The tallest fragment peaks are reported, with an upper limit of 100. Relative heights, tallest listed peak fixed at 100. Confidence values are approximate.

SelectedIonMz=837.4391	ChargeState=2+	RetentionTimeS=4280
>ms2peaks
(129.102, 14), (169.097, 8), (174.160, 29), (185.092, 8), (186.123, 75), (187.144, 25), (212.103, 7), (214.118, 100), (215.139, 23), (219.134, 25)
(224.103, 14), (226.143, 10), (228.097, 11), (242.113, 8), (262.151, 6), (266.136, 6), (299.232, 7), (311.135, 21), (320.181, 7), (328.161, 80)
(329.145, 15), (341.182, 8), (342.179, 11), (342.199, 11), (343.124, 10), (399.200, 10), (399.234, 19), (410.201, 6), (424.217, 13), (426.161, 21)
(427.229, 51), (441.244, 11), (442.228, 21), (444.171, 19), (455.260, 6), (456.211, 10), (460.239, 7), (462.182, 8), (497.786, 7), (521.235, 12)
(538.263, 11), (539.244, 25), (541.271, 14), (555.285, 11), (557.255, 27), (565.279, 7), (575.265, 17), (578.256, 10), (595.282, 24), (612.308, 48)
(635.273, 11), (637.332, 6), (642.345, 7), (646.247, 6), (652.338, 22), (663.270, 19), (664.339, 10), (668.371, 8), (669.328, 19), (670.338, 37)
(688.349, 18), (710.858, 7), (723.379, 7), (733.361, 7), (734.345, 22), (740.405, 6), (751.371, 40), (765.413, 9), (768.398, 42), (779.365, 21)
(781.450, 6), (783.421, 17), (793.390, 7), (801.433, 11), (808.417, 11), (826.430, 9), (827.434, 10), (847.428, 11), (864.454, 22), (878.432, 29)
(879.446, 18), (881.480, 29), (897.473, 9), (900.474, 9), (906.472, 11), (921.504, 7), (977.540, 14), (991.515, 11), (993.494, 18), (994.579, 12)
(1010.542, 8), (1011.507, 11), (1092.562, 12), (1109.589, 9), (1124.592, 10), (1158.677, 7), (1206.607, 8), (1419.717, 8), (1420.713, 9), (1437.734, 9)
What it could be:
#1 NVNVNAGVLLDSGTTIS - high
Monoisotopic mass: 1672.8632 Da; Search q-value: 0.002; Precursor neutral mass: 1672.864 Da
Peak identities:
- 186.12: a2
- 187.14: int TI-CO
- 214.12: b2
- 215.14: int TI
- 219.13: y2
- 311.14: b3-NH3
- 320.18: y3
- 328.16: b3
- 342.20: int LLD
- 399.20: int NVNA
- 399.23: a4
- 410.20: b4-NH3
- 427.23: b4
- 460.24: y5-H2O
- 541.27: b5
- 565.28: y6
- 595.28: b6-NH3
- 612.31: b6
- 669.33: b7
- 740.41: a8
- 751.37: b8-NH3
- 768.40: b8
- 793.39: y8
- 864.45: b9-NH3
- 881.48: b9
- 906.47: y9
- 977.54: b10-NH3
- 1092.56: b11-NH3
- 1109.59: b11
- 1437.73: b15-H2O

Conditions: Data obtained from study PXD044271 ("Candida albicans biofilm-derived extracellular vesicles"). The specimen is from Candida albicans. The sample: strain: SC5314; material: biofilm-derived extracellular vesicles; medium: RPMI 1640 with HEPES; time: 48 h biofilm growth. Digestion was done with trypsin. Instrument of acquisition: Q Exactive HF.